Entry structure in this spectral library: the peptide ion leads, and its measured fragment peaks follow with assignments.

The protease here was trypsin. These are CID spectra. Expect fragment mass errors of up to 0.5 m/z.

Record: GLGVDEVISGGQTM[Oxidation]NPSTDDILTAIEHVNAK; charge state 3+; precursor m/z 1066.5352
428.7 7
697.4 6 y6
810.4 9 y7
844.9 6
862.5 15 y16++
881.5 7 y8
919.6 15 y17++ or y26+++
982.6 11 y9
993.4 11 y18++
1007.3 6
1025.9 9
1029.5 8
1040.8 8
1042.9 9
1043.5 18
1044.3 15
1045.4 12
1046.0 7
1048.5 16
1049.5 14
1050.7 10
1053.7 6
1054.4 8
1077.0 8
1099.3 6
1100.0 7
1107.9 9 y20++
1118.1 7
1133.4 7
1136.7 20
1137.5 6
1142.5 6
1144.8 6
1150.0 8
1164.8 40 y22++
1165.7 10
1171.8 8
1173.6 8
1176.4 12
1185.5 6
1199.4 11 y23-H2O++
1201.9 6
1208.4 100 y23++
1209.1 29
1209.8 8
1218.9 9
1223.8 9
1233.2 21
1256.9 17
1264.9 62 y24++
1265.7 29
1305.9 7
1314.5 14 y25++
1315.4 11
1340.7 7
1362.0 7
1369.5 8
1379.1 10 y26++
1433.4 6
1436.5 21 y27++
1437.5 9
1447.4 7
1474.8 6 b15
1487.4 7
Assignment confidence: 90%